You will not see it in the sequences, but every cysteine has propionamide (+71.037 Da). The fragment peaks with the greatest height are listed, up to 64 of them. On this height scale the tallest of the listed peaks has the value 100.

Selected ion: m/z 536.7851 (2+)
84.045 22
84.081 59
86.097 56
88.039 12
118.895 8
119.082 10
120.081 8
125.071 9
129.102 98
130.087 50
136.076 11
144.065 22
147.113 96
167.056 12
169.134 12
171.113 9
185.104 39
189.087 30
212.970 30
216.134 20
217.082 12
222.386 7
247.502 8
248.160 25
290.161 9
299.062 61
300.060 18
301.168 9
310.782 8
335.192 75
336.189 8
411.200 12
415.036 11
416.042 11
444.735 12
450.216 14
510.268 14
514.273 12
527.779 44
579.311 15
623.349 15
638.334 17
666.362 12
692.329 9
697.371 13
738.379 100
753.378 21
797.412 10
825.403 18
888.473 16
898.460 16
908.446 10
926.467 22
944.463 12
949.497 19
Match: (fo)-RPEVLDSTK
Certainty: probable
Mods: formylation on the N-terminus | Formula: C45H77N13O17 | Cleavages seen: 7 of 8 | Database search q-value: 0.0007 | Protein: Cytochrome b-c1 complex subunit Rieske, mitochondrial (UQCRFS1, P13272) | Protein positions: 93-101 | Species: Bos taurus | Observed mass: 1071.556 Da | Residues whose order the peaks leave open: P2-E3
Peak labels: 738.379 -> b6, 129.102 -> y1-H2O, 147.113 -> y1, 335.192 -> y3, 84.081 -> Imm-K-NH3, 86.097 -> Imm-L/I, 130.087 -> y1-NH3, 527.779 -> precursor-H2O^2, 185.104 -> b1, 189.087 -> internal ST, 248.160 -> y2, 926.467 -> b8, 84.045 -> Imm-E-H2O, 825.403 -> b7, 898.460 -> a8, 888.473 -> y8, 623.349 -> b5, 510.268 -> b4, 450.216 -> y4, 88.039 -> Imm-D, 411.200 -> b3, 444.735 -> y8^2, 797.412 -> a7, 908.446 -> b8-H2O

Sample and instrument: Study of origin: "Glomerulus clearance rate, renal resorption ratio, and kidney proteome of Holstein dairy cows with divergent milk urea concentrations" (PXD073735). Sampled organism(s): Bos taurus. Recorded for this sample: strain: German Holstein; material: kidney cortex and medulla; medium: total mixed ration, 15% crude protein. The protein sample was treated with trypsin for digestion. The experiment used Q Exactive HF as its mass spectrometer.